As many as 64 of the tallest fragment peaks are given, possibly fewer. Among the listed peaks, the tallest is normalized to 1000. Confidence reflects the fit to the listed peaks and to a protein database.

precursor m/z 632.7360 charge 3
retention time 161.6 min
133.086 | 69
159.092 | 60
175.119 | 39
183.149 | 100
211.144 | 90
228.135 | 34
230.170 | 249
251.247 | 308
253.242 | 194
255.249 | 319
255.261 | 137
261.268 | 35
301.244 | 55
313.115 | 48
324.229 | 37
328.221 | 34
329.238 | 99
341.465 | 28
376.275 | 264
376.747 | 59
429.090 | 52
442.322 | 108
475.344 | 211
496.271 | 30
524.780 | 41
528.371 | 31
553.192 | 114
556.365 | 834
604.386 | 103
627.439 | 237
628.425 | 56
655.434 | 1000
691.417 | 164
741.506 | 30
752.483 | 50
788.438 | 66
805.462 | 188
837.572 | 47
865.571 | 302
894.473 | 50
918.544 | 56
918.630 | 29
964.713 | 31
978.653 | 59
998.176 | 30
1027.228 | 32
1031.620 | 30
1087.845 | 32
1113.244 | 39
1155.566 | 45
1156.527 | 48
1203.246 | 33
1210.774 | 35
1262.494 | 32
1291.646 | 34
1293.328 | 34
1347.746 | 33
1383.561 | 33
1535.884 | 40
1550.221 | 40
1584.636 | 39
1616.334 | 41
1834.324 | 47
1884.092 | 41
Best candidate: [TMT6plex]-VLNVPILLNSEVK[TMT6plex] - 99%
Error: +0.0 ppm
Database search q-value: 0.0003
Observed mass: 1895.186 Da
Residues whose order the peaks leave open: none
What each peak is: 183.149: internal PI-CO, 211.144: internal PI, 228.135: internal LN, 230.170: whole tag, 301.244: a1, 324.229: internal PIL, 329.238: b1, 376.275: y1, 442.322: b2, 475.344: y2, 528.371: a3, 556.365: b3, 604.386: y3, 627.439: a4, 655.434: b4, 691.417: y4, 752.483: b5, 788.438: y5-NH3, 805.462: y5, 837.572: a6, 865.571: b6, 918.544: y6, 978.653: b7, 1031.620: y7

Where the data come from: The sample originates from Cyprinodon variegatus. The sample: run type: fraction series; material: liver; sex: male; TMT mix: 5 ethinyl estradiol 100 ng/L pools and 5 solvent control (DMSO) pools; time: 7 days exposure. Digestion was done with trypsin. The mass spectrometer was LTQ Orbitrap Elite.